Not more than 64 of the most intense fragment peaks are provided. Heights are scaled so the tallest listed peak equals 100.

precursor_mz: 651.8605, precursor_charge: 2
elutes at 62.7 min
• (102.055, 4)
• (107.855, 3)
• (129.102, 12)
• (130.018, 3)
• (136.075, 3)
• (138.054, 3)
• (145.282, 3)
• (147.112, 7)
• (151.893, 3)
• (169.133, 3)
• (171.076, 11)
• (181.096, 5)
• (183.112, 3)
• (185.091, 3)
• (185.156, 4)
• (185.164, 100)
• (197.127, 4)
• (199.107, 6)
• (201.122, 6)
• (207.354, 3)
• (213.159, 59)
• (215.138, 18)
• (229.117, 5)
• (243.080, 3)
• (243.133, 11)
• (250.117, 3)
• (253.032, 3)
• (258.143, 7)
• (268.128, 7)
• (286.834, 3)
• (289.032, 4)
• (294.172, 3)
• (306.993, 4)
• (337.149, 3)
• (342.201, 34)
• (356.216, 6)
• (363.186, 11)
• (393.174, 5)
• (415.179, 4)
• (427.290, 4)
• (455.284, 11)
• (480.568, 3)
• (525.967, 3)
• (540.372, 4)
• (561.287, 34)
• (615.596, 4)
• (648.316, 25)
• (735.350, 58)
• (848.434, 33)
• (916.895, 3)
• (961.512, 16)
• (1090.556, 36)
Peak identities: 147.112 y_1, 363.186 y_3, 561.287 y_5, 648.316 y_6, 735.350 y_7, 848.434 y_8, 961.512 y_9, 1090.556 y_10, 213.159 b_2, 342.201 b_3, 455.284 b_4, 129.102 y_1-H2O, 258.143 y_2-H2O, 185.164 a_2, 427.290 a_4, 181.096 internal PT-H2O, 183.112 internal LS-H2O, 185.091 internal SP, 199.107 internal PT, 201.122 internal LS, 215.138 internal EL-CO, 229.117 internal VE, 243.133 internal EL, 356.216 internal ELL, 415.179 internal PTSE, 102.055 Imm-E
First choice: LVELLSSPTSEK
Assignment confidence: very strong
Other contenders: nothing close
Modifications: none
Formula: C57H99N13O21
Theoretical neutral mass: 1301.7078 Da
Precursor mass error: -1.1 ppm
Bonds covered: 8 of 11
Protein: Coatomer subunit beta (Bma-copb-1, A0A1P6BLV5)
Protein positions: 306-317
Species: Brugia malayi
Order not shown by the fragments: L1-V2, P8-T9, S10-E11

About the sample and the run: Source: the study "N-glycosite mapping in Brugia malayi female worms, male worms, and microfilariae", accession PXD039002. Taxon: Brugia malayi. Sample details: material: whole worms; time: adult female; treatment: PNGase F deglycosylation in 18O water; extract: total tryptic peptides (no enrichment). The digestion used trypsin. The peptide ions were fragmented by HCD; the mass spectrometer was Q Exactive.